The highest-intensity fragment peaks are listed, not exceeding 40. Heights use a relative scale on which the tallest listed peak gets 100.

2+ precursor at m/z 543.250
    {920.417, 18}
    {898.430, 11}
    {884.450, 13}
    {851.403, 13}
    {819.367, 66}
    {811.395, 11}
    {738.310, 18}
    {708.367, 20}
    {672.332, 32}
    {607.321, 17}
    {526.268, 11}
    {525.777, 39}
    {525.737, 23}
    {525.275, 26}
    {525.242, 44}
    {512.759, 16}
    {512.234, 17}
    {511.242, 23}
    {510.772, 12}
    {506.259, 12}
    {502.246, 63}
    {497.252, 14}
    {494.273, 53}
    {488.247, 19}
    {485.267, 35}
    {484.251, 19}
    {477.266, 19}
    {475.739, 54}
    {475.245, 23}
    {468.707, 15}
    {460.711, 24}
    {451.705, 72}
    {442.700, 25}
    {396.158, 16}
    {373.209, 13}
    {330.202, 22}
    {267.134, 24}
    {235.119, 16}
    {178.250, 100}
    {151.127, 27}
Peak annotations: 267.13 = y2 +TF | 672.33 = b6 | 819.37 = b7 +M(+15.99) | 920.42 = b8 +T | 460.71 = b8++ | 396.16 = y3-H2O | 451.71 = b8-H2O++
Proposed sequence: TPRDTTM(+15.99)TF (0.90)
Modifications: oxidation on M7
Formula: C45H72N12O17S
Monoisotopic mass: 1084.4859 Da
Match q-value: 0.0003
Protein's organism: Homo sapiens
Measured neutral mass: 1084.485 Da
Stretches of unproven order: T1-T6

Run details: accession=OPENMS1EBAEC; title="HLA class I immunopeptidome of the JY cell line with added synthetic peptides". Organism of origin: Homo sapiens. Undigested sample; no protease applied. Ions fragmented via CID.